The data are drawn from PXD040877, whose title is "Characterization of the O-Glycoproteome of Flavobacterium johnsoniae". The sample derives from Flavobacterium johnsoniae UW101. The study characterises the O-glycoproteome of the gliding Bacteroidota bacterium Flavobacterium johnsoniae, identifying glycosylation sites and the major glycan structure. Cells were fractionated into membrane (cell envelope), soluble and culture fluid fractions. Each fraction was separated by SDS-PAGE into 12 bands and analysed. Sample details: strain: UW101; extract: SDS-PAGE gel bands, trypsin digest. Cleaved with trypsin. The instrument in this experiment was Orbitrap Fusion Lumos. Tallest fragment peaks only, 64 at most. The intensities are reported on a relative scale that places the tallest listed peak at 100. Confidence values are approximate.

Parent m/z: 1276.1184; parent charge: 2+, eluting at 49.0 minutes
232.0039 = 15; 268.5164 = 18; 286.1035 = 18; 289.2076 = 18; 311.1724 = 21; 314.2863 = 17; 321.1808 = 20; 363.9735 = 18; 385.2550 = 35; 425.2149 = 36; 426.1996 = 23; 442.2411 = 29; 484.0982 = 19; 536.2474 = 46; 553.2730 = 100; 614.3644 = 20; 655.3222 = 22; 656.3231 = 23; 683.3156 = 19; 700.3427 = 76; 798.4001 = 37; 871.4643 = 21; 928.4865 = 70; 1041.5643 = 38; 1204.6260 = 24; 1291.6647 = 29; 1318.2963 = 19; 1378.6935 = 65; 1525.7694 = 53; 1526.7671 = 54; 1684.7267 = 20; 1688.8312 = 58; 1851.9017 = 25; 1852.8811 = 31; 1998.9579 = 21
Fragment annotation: 385.2550 [y3 +PLR] | 614.3644 [y6 +TGA] | 871.4643 [y9 +GAE] | 928.4865 [y10 +G] | 1041.5643 [y11 +L] | 1204.6260 [y12 +Y] | 1291.6647 [y13 +S] | 1378.6935 [y14 +S] | 1525.7694 [y15 +F] | 1688.8312 [y16 +Y] | 1851.9017 [y17 +Y] | 1998.9579 [y18 +F] | 311.1724 [b3 +[+26.0157]-LGN] | 425.2149 [b4 +N] | 553.2730 [b5 +Q] | 700.3427 [b6 +F] | 536.2474 [b5-NH3] | 683.3156 [b6-NH3] | 1526.7671 [y15 13C]
First choice: [+26.0157]-LGNNQFYYFSSYLGGAETGAPLR (80%)
Precursor neutral mass: 2550.222 Da